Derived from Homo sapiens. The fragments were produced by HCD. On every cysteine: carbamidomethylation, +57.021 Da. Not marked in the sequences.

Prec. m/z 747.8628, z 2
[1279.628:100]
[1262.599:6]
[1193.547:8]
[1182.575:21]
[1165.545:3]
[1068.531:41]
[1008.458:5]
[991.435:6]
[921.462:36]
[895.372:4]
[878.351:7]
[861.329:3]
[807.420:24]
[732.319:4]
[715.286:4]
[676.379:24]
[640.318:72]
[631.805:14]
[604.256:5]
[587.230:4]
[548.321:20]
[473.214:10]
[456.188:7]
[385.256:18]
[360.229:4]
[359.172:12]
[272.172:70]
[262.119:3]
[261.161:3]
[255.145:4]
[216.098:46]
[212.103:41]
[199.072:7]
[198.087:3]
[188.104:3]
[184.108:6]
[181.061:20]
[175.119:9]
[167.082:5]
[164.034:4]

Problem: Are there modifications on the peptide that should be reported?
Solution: No, none.

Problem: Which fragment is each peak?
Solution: y1 +R at 175.119 | y2 +P at 272.172 | y3 +I at 385.256 | y4 +Y at 548.321 | y5 +Q at 676.379 | y6 +M at 807.420 | y7 +N at 921.462 | y8 +F at 1068.531 | y9 +N at 1182.575 | y10 +P at 1279.628 | y10++ at 640.318 | b2 +SQ at 216.098 | y2-NH3 at 255.145 | y9-NH3 at 1165.545 | y10-NH3 at 1262.599 | y10-NH3++ at 631.805 | b2-H2O at 198.087 | b2-NH3 at 199.072 | a2 at 188.104 | PN-CO internal at 184.108 | PN internal at 212.103 | NF internal at 262.119 | PNF internal at 359.172 | PNFN internal at 473.214 | PNFNM internal at 604.256 | PNFNMQ internal at 732.319

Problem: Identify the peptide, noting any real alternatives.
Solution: SQPNFNMQYIPR (firm, 99%)

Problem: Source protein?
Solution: Cytoplasmic tyrosine-protein kinase BMX (BMX, P51813), residues 226 to 237.

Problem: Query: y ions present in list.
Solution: y1, y2, y3, y4, y5, y6, y7, y8, y9 and y10.